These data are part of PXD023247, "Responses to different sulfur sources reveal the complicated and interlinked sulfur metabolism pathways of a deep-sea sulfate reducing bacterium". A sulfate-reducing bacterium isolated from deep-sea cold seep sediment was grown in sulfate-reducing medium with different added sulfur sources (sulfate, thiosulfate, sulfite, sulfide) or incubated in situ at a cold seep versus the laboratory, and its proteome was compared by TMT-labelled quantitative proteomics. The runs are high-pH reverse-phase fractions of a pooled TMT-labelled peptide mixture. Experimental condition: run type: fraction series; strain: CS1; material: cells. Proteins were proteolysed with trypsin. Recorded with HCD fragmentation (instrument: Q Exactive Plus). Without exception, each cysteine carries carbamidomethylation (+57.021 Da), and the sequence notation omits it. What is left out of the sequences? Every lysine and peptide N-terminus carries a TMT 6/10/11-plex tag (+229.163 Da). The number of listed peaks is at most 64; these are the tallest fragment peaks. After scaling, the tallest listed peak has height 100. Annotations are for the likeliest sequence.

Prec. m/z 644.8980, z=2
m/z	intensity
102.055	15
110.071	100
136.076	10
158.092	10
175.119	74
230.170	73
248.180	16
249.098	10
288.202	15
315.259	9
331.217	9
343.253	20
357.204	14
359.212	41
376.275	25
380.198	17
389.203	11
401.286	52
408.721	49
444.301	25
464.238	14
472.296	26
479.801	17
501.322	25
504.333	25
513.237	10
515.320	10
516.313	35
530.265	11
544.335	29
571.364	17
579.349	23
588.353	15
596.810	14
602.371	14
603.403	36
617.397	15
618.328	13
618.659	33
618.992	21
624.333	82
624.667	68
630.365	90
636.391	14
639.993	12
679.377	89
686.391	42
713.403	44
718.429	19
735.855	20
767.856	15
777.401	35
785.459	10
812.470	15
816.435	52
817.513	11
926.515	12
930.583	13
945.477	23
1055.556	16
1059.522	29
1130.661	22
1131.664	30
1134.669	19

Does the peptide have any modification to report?
No, none to report.

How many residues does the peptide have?
Residue count: 8.

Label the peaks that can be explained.
376.275: y1
504.333: y3
603.403: y4
718.429: y5
930.583: y7
359.212: b1
472.296: b2
571.364: b3
686.391: b4
785.459: b5
331.217: a1
444.301: a2
102.055: imm. E
230.170: whole tag

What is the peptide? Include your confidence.
1. EIVDVGAK | very high
Looks chimeric with: LTGEM[Oxidation]VNEHYDIIR [z=3] - y1 175.119, y2 288.202, y3 401.286, b3 501.322, y4 516.313, b4 630.365, y5 679.377, b5 777.401, y6 816.435, y7 945.477, y8 1059.522